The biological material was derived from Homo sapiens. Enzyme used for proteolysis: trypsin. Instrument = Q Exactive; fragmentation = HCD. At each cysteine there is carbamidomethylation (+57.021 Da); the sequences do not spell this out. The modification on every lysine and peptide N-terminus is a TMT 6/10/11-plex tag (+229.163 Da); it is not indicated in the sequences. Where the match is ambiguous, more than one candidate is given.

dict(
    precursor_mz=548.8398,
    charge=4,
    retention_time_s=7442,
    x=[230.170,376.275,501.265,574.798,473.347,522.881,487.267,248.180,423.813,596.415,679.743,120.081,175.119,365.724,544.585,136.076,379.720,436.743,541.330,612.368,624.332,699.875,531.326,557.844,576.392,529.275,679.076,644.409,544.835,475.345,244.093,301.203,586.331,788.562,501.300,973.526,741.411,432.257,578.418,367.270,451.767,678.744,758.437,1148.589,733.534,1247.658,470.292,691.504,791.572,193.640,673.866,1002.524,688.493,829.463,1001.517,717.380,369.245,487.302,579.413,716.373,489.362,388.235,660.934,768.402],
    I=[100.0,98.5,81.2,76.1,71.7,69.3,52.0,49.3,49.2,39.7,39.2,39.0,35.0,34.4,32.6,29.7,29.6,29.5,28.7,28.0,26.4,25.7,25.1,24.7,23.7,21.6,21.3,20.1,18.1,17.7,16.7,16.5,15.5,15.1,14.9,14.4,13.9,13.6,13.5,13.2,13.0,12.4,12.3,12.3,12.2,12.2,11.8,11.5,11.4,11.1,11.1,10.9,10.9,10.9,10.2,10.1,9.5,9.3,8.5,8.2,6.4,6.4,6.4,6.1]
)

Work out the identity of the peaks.
ion	m/z
y1 +K	376.275
y2 +K	733.534
y2^2	367.270
y3^2 +L	423.813
y4^2 +V	473.347
y5^2 +V	522.881
y6^2 +F	596.415
y7^2 +E	660.934
b1^2 +R	193.640
b5	758.437
b5^2	379.720
b6^2 +N	436.743
b7 +E	1001.517
b7^2	501.265
b8 +F	1148.589
b8^2	574.798
b9 +V	1247.658
b9^2	624.332
b10^2 +V	673.866
b2-NH3	470.292
b3-NH3	541.330
b4-NH3	612.368
b5-NH3	741.411
a7	973.526
precursor-NH3^4	544.585
internal-EN	244.093
immonium F	120.081
tag ion	230.170
precursor-NH3^4 M+1	544.835
b7 M+1	1002.524

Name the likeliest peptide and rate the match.
RTAAENEFVVLKK (99%)

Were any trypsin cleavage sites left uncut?
Cleavage did not occur after R1 and K12; the total is 2.

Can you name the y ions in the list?
y1, y2, y3, y4, y5, y6 and y7.